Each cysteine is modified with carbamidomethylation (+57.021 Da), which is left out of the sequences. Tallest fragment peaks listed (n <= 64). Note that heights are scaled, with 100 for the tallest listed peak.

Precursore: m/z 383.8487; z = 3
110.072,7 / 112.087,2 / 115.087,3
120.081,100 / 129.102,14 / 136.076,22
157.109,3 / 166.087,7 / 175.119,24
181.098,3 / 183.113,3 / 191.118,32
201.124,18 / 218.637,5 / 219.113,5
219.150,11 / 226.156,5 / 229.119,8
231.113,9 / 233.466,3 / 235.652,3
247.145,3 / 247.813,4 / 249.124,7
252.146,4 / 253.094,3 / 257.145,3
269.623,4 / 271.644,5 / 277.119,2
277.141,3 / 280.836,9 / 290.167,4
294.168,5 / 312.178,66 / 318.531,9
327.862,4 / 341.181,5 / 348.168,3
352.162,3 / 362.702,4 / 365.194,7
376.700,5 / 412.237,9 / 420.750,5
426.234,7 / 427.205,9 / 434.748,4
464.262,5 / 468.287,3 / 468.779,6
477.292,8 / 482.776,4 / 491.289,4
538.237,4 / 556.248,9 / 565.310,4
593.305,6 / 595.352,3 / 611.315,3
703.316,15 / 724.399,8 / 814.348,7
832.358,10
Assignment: AFVEFEDHR
Confidence: 99%
Theoretical neutral mass: 1148.5251 Da
Precursor mass error: -0.7 ppm
Intensity explained: 61%
Backbone bonds with an ion: 7 of 8
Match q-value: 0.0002
Protein: Probable splicing factor, arginine/serine-rich 3 (rsp-3, Q9NEW6)
Taxon: Caenorhabditis elegans
Residues the ladder does not order: A1-F2
Assigned peaks:
imm H: 110.072
imm R-17: 112.087
imm F: 120.081
y1-18: 157.109
y1: 175.119
a2: 191.118
int VE-28: 201.124
b2: 219.113
int FV-28: 219.150
int VE: 229.119
int FV: 247.145
int EF-28: 249.124
int DH: 253.094
y4-18^2: 269.623
int EF: 277.119
y2-18: 294.168
y2: 312.178
y5^2: 352.162
y3: 427.205
y4-18: 538.237
y4: 556.248
y5: 703.316
y6-18: 814.348
y6: 832.358

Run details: The sample was sourced from Caenorhabditis elegans. Sample conditions: strain: syp-4::ha(ie29); gfp::cosa-1(meIs8); genotype: HA-tagged SYP-4, GFP-tagged COSA-1; material: meiotic nuclei from germline; time: young adult (48 hours after L1); medium: peptone-enriched nematode growth medium with E. coli OP50; treatment: bait: anti-HA antibody (SYP-4::HA); extract: anti-HA immunoprecipitation, in-gel digestion. Proteins were cut into peptides with chymotrypsin.